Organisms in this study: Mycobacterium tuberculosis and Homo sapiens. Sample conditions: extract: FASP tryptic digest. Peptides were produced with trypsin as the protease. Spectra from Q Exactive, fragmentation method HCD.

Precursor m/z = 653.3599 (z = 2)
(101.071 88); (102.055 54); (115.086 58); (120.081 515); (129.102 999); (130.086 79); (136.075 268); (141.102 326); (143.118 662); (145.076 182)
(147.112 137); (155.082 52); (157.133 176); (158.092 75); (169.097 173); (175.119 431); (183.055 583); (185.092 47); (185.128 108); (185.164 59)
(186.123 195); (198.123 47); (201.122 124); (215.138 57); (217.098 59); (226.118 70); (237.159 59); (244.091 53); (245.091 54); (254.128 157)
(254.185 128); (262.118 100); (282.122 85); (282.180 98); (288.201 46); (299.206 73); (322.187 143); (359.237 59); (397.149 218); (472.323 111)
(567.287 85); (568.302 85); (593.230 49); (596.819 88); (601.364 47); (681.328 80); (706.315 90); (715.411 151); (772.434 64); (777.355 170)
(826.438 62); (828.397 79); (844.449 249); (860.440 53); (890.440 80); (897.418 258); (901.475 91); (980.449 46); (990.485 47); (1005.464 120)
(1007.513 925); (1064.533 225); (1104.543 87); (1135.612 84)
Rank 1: (cam)-LKYENELALR
Probability: 70%
Next best: LK(cam)YENELALR [15%]; something unlisted [15%]
Positional isomers that this scan does not fully resolve.
Fragment annotation, assuming the first:
- imm E, 102.055
- imm Y, 136.075
- a1, 143.118
- y1-NH3, 158.092
- y1, 175.119
- b2-NH3, 282.180
- y2, 288.201
- b2, 299.206
- y3, 359.237
- y4, 472.323
- y9^2+, 568.302
- y5, 601.364
- y6, 715.411
- y7-H2O, 826.438
- y7, 844.449
- y8-NH3, 990.485
- y8, 1007.513
- y9, 1135.612